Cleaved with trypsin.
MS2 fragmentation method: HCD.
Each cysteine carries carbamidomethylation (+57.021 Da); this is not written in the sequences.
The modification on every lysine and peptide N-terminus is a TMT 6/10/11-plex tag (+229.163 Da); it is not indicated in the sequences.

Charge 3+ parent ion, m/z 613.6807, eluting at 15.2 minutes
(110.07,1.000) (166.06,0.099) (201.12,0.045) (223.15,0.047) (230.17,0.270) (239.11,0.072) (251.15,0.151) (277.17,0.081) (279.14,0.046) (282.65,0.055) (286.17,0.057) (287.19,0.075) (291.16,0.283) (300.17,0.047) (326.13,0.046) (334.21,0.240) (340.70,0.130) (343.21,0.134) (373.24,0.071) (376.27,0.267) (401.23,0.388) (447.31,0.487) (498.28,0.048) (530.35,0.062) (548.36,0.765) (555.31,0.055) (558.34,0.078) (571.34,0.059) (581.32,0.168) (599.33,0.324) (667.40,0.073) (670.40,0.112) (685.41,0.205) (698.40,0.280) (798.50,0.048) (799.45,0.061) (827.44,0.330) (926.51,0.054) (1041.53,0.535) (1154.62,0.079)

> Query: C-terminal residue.
Lysine, i.e. K.

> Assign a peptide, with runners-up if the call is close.
GNPTVEVDLHTAK
Certainty: 99%

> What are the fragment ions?
110.07 (imm. H), 201.12 (internal TV), 223.15 (internal LH-CO), 230.17 (whole tag), 239.11 (internal HT), 251.15 (internal LH), 287.19 (b1), 334.21 (y4-H2O^2+), 343.21 (y4^2+), 373.24 (a2), 376.27 (y1), 401.23 (b2), 447.31 (y2), 498.28 (b3), 530.35 (y3-H2O), 548.36 (y3), 571.34 (a4), 581.32 (b4-H2O), 599.33 (b4), 667.40 (y4-H2O), 670.40 (a5), 685.41 (y4), 698.40 (b5), 798.50 (y5), 799.45 (a6), 827.44 (b6), 926.51 (b7), 1041.53 (b8), 1154.62 (b9)

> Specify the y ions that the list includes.
y1, y2, y3, y4 and y5.

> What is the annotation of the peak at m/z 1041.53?
You are looking at b8 at m/z 1041.53, which corresponds to the first 8 residues (GNPTVEVD), charge 1+.